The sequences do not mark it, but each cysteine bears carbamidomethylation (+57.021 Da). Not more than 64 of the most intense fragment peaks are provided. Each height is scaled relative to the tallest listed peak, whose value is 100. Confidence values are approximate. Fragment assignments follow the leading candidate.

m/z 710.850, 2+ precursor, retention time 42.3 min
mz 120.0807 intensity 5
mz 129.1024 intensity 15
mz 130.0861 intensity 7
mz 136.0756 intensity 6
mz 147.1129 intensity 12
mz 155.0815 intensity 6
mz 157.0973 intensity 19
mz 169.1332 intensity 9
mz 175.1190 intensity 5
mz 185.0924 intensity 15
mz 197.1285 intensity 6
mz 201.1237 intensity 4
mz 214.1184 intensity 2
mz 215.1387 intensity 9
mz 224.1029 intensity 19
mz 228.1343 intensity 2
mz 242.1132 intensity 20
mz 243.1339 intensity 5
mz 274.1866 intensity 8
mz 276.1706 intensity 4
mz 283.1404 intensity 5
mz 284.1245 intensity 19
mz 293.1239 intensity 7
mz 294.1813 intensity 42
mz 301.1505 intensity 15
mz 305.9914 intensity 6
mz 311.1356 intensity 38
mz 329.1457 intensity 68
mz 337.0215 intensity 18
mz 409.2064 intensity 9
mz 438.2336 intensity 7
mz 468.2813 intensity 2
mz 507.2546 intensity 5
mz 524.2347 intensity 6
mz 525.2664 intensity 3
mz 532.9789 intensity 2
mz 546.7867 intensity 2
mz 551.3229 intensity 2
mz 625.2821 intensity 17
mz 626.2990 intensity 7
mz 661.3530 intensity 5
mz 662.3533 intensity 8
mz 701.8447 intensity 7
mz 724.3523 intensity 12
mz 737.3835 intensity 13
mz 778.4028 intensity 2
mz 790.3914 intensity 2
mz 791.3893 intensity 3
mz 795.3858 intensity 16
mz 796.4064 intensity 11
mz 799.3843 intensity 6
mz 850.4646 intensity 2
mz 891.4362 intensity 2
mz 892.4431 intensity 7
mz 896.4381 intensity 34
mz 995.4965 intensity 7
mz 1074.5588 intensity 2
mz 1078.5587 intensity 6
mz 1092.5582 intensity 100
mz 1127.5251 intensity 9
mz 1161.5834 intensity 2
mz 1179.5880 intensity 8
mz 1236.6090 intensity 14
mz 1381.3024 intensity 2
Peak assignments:
  147.1129 y1
  294.1813 y2
  409.2064 y3
  524.2347 y4
  625.2821 y5
  724.3523 y6
  795.3858 y7
  896.4381 y8
  995.4965 y9
  1092.5582 y10
  546.7867 y10++
  1179.5880 y11
  1236.6090 y12
  185.0924 b2
  242.1132 b3
  329.1457 b4
  525.2664 b6
  1127.5251 b12
  129.1024 y1-H2O
  130.0861 y1-NH3
  276.1706 y2-H2O
  1161.5834 y11-H2O
  224.1029 b3-H2O
  311.1356 b4-H2O
  507.2546 b6-H2O
  778.4028 b9-H2O
  157.0973 a2
  214.1184 a3
  301.1505 a4
  701.8447 p-H2O++
  155.0815 int. PG
  169.1332 int. PV-CO
  197.1285 int. PV
  201.1237 int. VT
  438.2336 int. PGSPV
  468.2813 int. PVTAV
  120.0807 immonium F
Putative IDs:
#1 SPGSPVTAVTDDFK (confidence 99%)
Molecular formula: C62H97N15O23; Explained intensity: 77%; Taxon: Homo sapiens

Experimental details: Organism: Homo sapiens. Note that fragmentation was by HCD.